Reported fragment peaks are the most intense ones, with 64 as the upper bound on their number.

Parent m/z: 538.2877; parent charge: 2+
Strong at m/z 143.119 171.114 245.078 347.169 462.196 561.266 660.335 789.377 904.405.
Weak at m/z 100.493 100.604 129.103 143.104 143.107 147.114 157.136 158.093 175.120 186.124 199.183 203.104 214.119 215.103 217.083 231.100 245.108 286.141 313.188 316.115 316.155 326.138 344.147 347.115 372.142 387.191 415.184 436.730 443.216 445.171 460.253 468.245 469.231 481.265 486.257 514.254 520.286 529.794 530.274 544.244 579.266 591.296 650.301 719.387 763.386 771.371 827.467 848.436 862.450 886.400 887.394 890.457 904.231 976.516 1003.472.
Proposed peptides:
1) VNVIATSEDK (0.90)
Modifications: none
Share of listed intensity explained: 6%
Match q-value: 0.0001
Source protein: Phosphoserine aminotransferase (serC, A0A8S0XUR1)
Location: 112-121
Organism: Acididesulfobacillus acetoxydans
Precursor neutral mass: 1074.561 Da
Order not fixed by the main ion series: V1-N2, T6-D9
Identified fragments:
mz,ion
147.11,y1+
579.27,y5+
650.30,y6+
763.39,y7+
862.45,y8+
214.12,b2+
313.19,b3+
129.10,y1-H2O+
186.12,a2+
Probably mixed in: AVDEVVDGDR (2+, m/z 537.76): b2+ 171.11, y1+ 175.12, b3+ 286.14, y3+ 347.17, b4+ 415.18, y4+ 462.20, b5+ 514.25, y5+ 561.27, y6+ 660.34, y7+ 789.38, y8+ 904.41, y9+ 1003.47

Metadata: The material is from Acididesulfobacillus acetoxydans. The sample: strain: DSM 29876; material: cells; medium: anoxic basal medium with glycerol and yeast extract; time: mid-exponential phase; treatment: sulfate as electron acceptor (20 mM sulfate). Digested with trypsin. Instrument and fragmentation method: Orbitrap Exploris 480, HCD.